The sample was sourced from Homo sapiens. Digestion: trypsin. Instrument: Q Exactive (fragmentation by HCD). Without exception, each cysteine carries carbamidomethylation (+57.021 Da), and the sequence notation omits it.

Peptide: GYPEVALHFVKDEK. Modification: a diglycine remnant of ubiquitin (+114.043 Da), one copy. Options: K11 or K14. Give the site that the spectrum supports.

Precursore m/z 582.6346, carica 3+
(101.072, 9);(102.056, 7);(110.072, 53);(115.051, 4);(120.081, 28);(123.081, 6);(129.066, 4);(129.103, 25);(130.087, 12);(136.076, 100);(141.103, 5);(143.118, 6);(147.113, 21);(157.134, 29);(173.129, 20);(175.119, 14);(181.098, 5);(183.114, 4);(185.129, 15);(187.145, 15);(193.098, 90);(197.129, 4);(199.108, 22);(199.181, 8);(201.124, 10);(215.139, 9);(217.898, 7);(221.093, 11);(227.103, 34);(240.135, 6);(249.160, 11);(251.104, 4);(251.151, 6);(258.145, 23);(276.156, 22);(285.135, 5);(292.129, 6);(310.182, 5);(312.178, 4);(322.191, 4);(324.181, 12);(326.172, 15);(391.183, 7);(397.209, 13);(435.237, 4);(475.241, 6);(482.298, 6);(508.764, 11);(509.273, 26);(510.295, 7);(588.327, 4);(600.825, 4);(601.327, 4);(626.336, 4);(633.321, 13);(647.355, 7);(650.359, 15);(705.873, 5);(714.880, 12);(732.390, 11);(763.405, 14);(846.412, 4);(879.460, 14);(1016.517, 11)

The modification must be on K11, not on K14, to fit y1 at 147.113, y2 at 276.156 and y3 at 391.183. Assigned site K11: GYPEVALHFVK(gg)DEK.

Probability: 0.99
Peak labels: y1 147.113 | y2 276.156 | y3 391.183 | y4 633.321 | y5 732.390 | y6 879.460 | y7 1016.517 | y7²⁺ 508.764 | y9²⁺ 600.825 | y10²⁺ 650.359 | y11²⁺ 714.880 | y12²⁺ 763.405 | y12³⁺ 509.273 | b2 221.093 | y1-H2O 129.103 | y1-NH3 130.087 | y2-H2O 258.145 | y11-H2O²⁺ 705.873 | a2 193.098 | internal AL-CO 157.134 | internal AL 185.129 | internal PE-CO 199.108 | internal PE 227.103 | internal LH 251.151 | internal HF 285.135 | internal ALH 322.191 | internal PEV 326.172 | internal PEVA 397.209 | internal PEVAL 510.295 | internal PEVALH 647.355 | E immonium 102.056 | H immonium 110.072 | F immonium 120.081 | Y immonium 136.076 | y9²⁺+i 601.327